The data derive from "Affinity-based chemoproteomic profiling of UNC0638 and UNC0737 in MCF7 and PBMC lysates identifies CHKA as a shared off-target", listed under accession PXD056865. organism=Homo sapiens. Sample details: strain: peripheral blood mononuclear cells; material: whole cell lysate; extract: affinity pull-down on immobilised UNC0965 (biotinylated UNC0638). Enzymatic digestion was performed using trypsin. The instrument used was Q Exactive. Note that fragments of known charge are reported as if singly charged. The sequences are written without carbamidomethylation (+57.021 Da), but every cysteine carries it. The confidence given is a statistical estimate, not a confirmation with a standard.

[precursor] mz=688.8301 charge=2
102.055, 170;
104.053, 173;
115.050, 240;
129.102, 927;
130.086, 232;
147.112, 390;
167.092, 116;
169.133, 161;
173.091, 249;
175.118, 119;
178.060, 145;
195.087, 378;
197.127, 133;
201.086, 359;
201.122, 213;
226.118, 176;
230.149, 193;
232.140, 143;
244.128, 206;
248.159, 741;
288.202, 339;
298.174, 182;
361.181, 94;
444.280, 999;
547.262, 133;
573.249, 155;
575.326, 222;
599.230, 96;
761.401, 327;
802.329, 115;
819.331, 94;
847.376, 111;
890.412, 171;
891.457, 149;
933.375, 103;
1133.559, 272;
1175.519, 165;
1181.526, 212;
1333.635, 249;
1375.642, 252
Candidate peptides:
  (carb)-AEDKEWMPVTK | probable
Modified residues: carbamylation on the N-terminus
Molecular formula: C60H93N15O20S
Calculated mass: 1375.6442 Da
Intensity explained: 62%
Bond coverage: 7 of 10
Protein's organism: Homo sapiens
Observed mass: 1375.646 Da
Order not fixed by the main ion series: D3-E5, P8-V9
Marked peaks: 147.112 (y(1)) | 248.159 (y(2)) | 444.280 (y(4)) | 575.326 (y(5)) | 761.401 (y(6)) | 1133.559 (y(9)) | 115.050 (b(1)) | 802.329 (b(6)) | 933.375 (b(7)) | 129.102 (y(1)-H2O) | 130.086 (y(1)-NH3) | 230.149 (y(2)-H2O) | 599.230 (b(5)-NH3) | 169.133 (internal PV-CO) | 197.127 (internal PV) | 201.122 (internal VT) | 244.128 (internal DK) | 298.174 (internal PVT) | 102.055 (immonium E) | 104.053 (immonium M)